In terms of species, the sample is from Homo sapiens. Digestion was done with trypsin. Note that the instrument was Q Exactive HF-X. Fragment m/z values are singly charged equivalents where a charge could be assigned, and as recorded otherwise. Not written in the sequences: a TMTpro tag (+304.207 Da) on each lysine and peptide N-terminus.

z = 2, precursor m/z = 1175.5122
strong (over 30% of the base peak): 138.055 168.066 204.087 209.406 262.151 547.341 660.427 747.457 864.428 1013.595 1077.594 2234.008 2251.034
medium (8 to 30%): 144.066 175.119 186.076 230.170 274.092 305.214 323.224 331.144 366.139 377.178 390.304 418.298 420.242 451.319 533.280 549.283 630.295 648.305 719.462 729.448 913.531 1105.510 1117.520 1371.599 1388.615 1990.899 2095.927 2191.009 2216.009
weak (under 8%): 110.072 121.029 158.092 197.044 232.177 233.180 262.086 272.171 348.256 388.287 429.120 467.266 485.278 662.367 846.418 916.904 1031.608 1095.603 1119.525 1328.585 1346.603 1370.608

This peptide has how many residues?
The peptide is 17 residues long.

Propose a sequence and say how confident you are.
DELSDWS[Phospho]LAGEDDRDSR
Est. probability: 99%

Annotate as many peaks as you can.
158.092 (y1-NH3); 175.119 (y1); 262.151 (y2); 305.214 (tag ion); 377.178 (y3); 420.242 (b1); 533.280 (y4); 549.283 (b2); 630.295 (y5-H2O); 648.305 (y5); 662.367 (b3); 846.418 (b5-H2O); 864.428 (b5); 916.904 (y16-H3PO4(2+)); 1119.525 (b7-H3PO4); 1388.615 (y12-H3PO4); 1990.899 (b15-H3PO4)

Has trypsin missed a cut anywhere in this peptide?
1 found, after R14.

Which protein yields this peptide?
RNA-binding protein FXR1 (FXR1, P51114), residues 417 to 433.